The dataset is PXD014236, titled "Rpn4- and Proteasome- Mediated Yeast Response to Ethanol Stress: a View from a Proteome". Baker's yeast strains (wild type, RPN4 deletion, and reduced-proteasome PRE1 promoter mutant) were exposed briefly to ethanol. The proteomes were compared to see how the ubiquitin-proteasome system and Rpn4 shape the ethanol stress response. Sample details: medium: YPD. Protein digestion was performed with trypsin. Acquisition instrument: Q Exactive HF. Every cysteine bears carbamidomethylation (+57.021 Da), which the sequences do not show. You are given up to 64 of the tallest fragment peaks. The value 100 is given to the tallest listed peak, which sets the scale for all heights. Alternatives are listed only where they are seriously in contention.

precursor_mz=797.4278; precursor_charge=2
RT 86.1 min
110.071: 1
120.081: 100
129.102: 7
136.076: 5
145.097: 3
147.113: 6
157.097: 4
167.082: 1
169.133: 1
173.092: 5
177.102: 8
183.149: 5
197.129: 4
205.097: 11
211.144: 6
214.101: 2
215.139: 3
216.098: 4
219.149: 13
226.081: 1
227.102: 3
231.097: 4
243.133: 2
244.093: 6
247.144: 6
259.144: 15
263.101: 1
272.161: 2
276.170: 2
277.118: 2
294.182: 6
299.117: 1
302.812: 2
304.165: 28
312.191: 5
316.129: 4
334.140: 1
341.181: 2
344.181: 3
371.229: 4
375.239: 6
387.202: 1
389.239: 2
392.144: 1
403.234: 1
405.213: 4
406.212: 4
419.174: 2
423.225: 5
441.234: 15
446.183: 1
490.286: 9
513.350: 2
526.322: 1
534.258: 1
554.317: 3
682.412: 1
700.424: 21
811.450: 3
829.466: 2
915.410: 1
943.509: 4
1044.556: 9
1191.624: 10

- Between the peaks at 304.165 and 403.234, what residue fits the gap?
  Gap 99.069: valine (V), residue mass 99.068.

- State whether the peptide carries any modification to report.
  No, none.

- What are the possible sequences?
  VGFVFTNEPLTEIK
Estimated probability: 99%
Next best: none close

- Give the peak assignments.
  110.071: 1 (?)
120.081: 100 (immonium F)
129.102: 7 (a2)
136.076: 5 (?)
145.097: 3 (?)
147.113: 6 (y1)
157.097: 4 (b2)
167.082: 1 (?)
169.133: 1 (?)
173.092: 5 (?)
177.102: 8 (int(GF-CO))
183.149: 5 (int(PL-CO))
197.129: 4 (int(LT-H2O))
205.097: 11 (int(GF))
211.144: 6 (int(PL))
214.101: 2 (?)
215.139: 3 (int(LT))
216.098: 4 (int(TN))
219.149: 13 (int(FV-CO))
226.081: 1 (int(NE-H2O))
227.102: 3 (int(EP))
231.097: 4 (int(TE))
243.133: 2 (int(EI))
244.093: 6 (int(NE))
247.144: 6 (int(FV))
259.144: 15 (?)
263.101: 1 (?)
272.161: 2 (?)
276.170: 2 (a3)
277.118: 2 (?)
294.182: 6 (int(PLT-H2O))
299.117: 1 (?)
302.812: 2 (?)
304.165: 28 (b3)
312.191: 5 (int(PLT))
316.129: 4 (?)
334.140: 1 (?)
341.181: 2 (?)
344.181: 3 (int(LTE))
371.229: 4 (y3-H2O)
375.239: 6 (a4)
387.202: 1 (?)
389.239: 2 (y3)
392.144: 1 (?)
403.234: 1 (b4)
405.213: 4 (?)
406.212: 4 (?)
419.174: 2 (?)
423.225: 5 (?)
441.234: 15 (int(EPLT))
446.183: 1 (?)
490.286: 9 (y4)
513.350: 2 (?)
526.322: 1 (?)
534.258: 1 (?)
554.317: 3 (int(PLTEI))
682.412: 1 (y6-H2O)
700.424: 21 (y6)
811.450: 3 (y7-H2O)
829.466: 2 (y7)
915.410: 1 (?)
943.509: 4 (y8)
1044.556: 9 (y9)
1191.624: 10 (y10)

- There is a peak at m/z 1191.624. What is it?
  The signal at m/z 1191.624 is annotated y10: the last 10 residues (FTNEPLTEIK), charge 1+.

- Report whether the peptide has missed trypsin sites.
  Zero missed sites.

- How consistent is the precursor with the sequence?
  Error -2.5 ppm vs. calculated m/z 797.4298.